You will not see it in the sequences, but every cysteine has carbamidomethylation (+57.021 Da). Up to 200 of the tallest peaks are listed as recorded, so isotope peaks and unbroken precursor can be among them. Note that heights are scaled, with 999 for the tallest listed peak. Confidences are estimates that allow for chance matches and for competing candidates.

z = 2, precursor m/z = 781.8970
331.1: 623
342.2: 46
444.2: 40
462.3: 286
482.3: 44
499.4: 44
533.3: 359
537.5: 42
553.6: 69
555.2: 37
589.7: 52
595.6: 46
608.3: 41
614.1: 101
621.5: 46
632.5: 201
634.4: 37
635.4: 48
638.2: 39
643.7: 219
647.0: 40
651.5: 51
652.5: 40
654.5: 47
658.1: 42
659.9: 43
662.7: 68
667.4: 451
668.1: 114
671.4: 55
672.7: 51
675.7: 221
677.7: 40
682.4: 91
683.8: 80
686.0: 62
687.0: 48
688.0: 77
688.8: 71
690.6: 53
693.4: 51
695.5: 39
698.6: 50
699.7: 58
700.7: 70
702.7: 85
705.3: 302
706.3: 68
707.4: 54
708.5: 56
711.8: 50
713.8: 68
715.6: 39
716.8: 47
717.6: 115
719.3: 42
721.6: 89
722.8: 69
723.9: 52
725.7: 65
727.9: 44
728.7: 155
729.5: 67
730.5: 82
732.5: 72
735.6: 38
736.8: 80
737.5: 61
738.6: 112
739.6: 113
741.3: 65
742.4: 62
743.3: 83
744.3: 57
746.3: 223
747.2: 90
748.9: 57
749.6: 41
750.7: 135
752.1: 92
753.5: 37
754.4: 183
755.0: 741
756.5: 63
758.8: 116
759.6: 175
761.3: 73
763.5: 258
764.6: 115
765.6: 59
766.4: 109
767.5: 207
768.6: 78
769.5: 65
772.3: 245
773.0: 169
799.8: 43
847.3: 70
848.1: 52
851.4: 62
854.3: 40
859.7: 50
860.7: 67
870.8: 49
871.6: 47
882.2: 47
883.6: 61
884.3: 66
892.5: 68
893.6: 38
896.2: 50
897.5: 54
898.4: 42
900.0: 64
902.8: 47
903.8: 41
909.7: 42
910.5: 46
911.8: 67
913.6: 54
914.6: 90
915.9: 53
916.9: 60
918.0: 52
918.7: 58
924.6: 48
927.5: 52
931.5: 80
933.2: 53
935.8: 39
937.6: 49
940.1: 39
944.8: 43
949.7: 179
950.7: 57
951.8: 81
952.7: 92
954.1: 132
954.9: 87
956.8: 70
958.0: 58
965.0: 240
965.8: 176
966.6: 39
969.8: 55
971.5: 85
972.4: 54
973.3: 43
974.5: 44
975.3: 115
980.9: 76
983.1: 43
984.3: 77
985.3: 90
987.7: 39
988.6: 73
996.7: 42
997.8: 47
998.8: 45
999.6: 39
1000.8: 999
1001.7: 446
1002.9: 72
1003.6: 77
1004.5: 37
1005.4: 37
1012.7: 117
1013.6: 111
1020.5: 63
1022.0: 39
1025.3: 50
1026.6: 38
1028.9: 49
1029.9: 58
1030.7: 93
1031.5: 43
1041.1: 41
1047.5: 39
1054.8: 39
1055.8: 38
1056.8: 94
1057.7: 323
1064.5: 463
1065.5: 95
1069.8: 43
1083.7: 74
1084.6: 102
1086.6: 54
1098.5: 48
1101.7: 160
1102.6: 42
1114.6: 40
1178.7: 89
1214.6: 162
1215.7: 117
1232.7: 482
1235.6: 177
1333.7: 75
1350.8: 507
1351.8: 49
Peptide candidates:
1) VIDGNN[+0.9840]GLFVAMPSK (98%)
Elemental formula: C69H111N17O22S | Monoisotopic mass: 1561.7810 Da | Mass error: -1.0 ppm | Share of listed intensity explained: 25% | Backbone bonds with an ion: 10 of 14 | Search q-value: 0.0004 | Protein: Putative septation protein SpoVG (spoVG, P28015) | Protein positions: 36-50 | Taxon: Bacillus subtilis | Precursor neutral mass: 1561.779 Da | Order not shown by the fragments: V1-I2, L8-F9, P13-K15
Interpreted peaks: 331.1 y3, 462.3 y4, 533.3 y5, 632.5 y6, 892.5 y8, 949.7 y9, 1064.5 y10, 1178.7 y11, 1235.6 y12, 1350.8 y13, 499.4 b5, 614.1 b6, 671.4 b7, 1030.7 b10, 1101.7 b11, 1232.7 b12, 482.3 b5-NH3, 766.4 b8-H2O, 1012.7 b10-H2O, 1084.6 b11-NH3, 1214.6 b12-H2O, 773.0 p-H2O(2+), 893.6 y8 iso1, 950.7 y9 iso1, 1031.5 b10 iso1, 1065.5 y10 iso1, 1102.6 b11 iso1, 1215.7 b12-H2O iso1, 1351.8 y13 iso1

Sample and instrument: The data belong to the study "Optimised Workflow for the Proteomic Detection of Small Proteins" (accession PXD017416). Sample organism: Bacillus subtilis subsp. subtilis str. 168. The sample: strain: 168 trp+; material: cells (intracellular proteins); extract: Lys-C digest; method: LTQ Orbitrap Elite, CID. Fragmentation = CID. Low-resolution MS/MS; allow 0.5 m/z on fragment masses.